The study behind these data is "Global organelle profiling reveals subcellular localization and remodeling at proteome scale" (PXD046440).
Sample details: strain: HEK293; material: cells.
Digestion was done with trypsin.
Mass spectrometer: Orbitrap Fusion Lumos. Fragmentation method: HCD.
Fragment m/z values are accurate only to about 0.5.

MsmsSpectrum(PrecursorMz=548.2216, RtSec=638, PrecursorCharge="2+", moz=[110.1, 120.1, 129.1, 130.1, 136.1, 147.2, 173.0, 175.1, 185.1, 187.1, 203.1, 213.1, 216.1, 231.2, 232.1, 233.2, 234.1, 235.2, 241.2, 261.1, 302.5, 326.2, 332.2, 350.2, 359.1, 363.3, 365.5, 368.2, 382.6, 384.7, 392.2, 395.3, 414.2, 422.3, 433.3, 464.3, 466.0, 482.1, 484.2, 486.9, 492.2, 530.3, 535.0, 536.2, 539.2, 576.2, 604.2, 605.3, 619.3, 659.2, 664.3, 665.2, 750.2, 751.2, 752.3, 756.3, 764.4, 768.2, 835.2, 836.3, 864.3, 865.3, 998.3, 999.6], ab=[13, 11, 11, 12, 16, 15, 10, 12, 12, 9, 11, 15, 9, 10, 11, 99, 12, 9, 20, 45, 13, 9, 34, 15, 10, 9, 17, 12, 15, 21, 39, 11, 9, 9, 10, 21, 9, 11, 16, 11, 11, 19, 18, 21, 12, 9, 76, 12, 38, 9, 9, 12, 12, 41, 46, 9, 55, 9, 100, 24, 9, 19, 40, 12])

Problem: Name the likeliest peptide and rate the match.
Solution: {"PYAC(cam)PDC(cam)GR": "secure, 99%"}

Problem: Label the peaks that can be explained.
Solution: imm(Y) 136.1, y1 175.1, y2 232.1, a2 233.2, b2 261.1, b3 332.2, y6^2 382.6, y3 392.2, b4 492.2, p-H2O^2 539.2, y5 604.2, y5 iso1 605.3, y6 764.4, y7 835.2, y7 iso1 836.3, b7 864.3, y8 998.3

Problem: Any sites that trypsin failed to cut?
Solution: It has none.